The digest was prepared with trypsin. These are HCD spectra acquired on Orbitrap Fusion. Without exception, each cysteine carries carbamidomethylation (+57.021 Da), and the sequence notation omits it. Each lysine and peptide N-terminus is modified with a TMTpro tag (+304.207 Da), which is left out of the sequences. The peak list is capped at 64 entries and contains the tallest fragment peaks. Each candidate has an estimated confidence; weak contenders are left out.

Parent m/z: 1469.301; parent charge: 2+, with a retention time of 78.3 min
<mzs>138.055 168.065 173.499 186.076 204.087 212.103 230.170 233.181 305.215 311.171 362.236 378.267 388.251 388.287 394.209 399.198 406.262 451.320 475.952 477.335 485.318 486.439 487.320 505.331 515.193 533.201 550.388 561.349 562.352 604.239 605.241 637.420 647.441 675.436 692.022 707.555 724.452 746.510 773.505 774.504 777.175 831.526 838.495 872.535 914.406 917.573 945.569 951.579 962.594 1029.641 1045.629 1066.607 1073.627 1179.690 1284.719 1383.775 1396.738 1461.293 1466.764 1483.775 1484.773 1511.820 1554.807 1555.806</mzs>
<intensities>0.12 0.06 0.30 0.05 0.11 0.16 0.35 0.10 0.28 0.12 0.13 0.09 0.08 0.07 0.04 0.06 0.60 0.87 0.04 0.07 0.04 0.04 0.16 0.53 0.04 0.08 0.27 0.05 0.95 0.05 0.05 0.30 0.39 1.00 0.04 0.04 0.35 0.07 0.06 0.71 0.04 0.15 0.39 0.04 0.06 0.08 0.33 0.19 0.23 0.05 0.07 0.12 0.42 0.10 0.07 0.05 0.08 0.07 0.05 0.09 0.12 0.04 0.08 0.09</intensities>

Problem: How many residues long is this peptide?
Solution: The peptide is 23 residues long.

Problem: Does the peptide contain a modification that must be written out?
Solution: Modifications to report: none.

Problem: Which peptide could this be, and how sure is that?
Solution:
1. TVGIVGNQPNVASGCLDINSSVK [high, 99%]

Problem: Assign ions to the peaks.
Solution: int. PN at 212.103, cleaved tag at 305.215, int. PNV at 311.171, a1 at 378.267, int. VGNQ at 399.198, b1 at 406.262, y1 at 451.320, a2 at 477.335, b2-H2O at 487.320, b2 at 505.331, y2 at 550.388, b3 at 562.352, y3 at 637.420, a4 at 647.441, b4 at 675.436, y4 at 724.452, a5 at 746.510, b5 at 774.504, b6 at 831.526, y5 at 838.495, a7 at 917.573, b7 at 945.569, y6 at 951.579, a8 at 1045.629, y7 at 1066.607, b8 at 1073.627, y8 at 1179.690, b10 at 1284.719, y10 at 1396.738, y11 at 1483.775, y11 isotope at 1484.773, y12 at 1554.807, y12 isotope at 1555.806

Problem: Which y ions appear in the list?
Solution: y1, y2, y3, y4, y5, y6, y7, y8, y10, y11 and y12.